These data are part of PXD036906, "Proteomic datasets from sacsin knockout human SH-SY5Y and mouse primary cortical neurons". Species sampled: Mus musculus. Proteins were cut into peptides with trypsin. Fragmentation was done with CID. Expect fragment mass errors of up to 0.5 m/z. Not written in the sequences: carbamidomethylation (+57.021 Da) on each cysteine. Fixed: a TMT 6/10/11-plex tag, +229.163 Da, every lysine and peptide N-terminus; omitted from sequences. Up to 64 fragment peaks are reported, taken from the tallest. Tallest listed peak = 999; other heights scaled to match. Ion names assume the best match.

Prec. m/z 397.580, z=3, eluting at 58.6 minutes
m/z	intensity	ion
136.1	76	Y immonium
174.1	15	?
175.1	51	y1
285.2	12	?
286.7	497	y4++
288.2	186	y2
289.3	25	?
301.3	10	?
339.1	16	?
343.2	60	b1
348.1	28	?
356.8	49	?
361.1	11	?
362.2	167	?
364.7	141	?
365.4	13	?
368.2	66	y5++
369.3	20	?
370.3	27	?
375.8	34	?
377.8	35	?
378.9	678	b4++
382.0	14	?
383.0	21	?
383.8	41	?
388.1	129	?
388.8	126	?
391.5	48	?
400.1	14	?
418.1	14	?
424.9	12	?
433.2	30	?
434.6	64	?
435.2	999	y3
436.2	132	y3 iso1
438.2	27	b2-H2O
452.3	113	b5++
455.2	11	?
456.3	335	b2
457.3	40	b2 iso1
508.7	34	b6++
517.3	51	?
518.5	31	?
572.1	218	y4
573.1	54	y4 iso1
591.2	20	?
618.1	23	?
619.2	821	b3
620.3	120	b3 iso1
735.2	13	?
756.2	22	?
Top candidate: LLYHFLR (0.98)
Chemical formula: C56[13C]4H92N13[15N]O11; Explained intensity: 78%; Bonds covered: 6 of 6; Protein: DNA repair endonuclease XPF (Ercc4, Q9QZD4); Location: 44-50; Organism: Mus musculus; Observed mass: 1189.718 Da; Residues whose order the peaks leave open: none